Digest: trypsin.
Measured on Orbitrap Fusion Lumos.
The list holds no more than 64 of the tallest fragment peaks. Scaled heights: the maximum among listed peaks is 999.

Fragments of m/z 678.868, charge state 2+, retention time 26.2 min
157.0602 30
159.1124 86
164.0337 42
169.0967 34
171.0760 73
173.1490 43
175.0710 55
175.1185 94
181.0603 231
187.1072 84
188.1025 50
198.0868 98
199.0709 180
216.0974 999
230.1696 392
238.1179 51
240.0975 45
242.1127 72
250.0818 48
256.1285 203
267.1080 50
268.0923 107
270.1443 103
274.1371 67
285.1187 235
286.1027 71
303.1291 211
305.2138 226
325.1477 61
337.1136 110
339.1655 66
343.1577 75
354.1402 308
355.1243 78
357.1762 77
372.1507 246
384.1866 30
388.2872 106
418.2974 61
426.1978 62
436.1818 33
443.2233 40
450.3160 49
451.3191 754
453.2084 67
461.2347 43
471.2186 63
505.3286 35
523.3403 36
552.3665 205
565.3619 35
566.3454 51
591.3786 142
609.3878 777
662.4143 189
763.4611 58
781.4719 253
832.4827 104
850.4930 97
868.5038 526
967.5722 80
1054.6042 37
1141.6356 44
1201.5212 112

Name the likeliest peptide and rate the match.
1. SQSSVSTAGTK[+304.2071]	0.99

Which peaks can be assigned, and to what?
ion	m/z
b2+	216.0974
y3+	609.3878
y1+	451.3191
y6+	868.5038
y5+	781.4719
b4-H2O+	372.1507
b3-H2O+	285.1187
whole tag	305.2138
b3+	303.1291
y2+	552.3665
int. SSV-H2O	256.1285
y4-H2O+	662.4143
b2-NH3+	199.0709
y3-H2O+	591.3786
b2-H2O+	198.0868
y6-H2O+	850.4930
int. SV-CO	159.1124
int. SV	187.1072
y7+	967.5722
b3-NH3+	286.1027
int. SSV	274.1371
b5-H2O+	471.2186
y5-H2O+	763.4611
int. SS	175.0710
a2+	188.1025
y9+	1141.6356
y8+	1054.6042
int. SV-H2O	169.0967
int. SS-H2O	157.0602

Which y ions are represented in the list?
y1, y2, y3, y5, y6, y7, y8 and y9.

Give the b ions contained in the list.
b2 and b3.